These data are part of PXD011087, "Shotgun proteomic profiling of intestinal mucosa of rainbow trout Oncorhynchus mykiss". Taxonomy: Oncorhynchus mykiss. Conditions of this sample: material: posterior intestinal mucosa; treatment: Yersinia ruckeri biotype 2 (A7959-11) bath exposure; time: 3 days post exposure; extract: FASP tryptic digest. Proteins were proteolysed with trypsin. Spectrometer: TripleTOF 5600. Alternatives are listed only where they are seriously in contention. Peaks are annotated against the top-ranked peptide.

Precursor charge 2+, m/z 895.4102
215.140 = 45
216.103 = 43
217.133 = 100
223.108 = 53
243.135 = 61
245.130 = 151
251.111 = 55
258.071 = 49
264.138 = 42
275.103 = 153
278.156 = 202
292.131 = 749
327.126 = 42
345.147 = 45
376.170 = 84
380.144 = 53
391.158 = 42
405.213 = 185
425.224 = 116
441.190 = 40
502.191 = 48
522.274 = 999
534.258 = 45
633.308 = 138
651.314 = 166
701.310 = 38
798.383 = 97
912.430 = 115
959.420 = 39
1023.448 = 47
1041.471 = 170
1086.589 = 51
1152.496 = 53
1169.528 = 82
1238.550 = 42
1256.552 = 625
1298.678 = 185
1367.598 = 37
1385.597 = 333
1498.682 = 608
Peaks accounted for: 278.16 [y2], 425.22 [y3], 522.27 [y4], 651.31 [y5], 798.38 [y6], 912.43 [y7], 1041.47 [y8], 1169.53 [y9], 1256.55 [y10], 1385.60 [y11], 1498.68 [y12], 292.13 [b2], 405.21 [b3], 534.26 [b4], 633.31 [y5-H2O], 1023.45 [y8-H2O], 1152.50 [y9-NH3], 1238.55 [y10-H2O], 1367.60 [y11-H2O], 275.10 [b2-NH3], 264.14 [a2], 215.14 [LE-CO internal], 217.13 [PF-CO internal], 243.14 [LE internal], 245.13 [PF internal], 376.17 [PFM internal], 391.16 [ENF internal]
Candidate peptides:
1) YQLESQENFEPFMK (0.99)
PTMs: none
Chemical formula: C81H116N18O26S
Precursor error: +1.7 ppm
Intensity explained: 88%
Cleavages seen: 11 of 13
Measured neutral mass: 1788.806 Da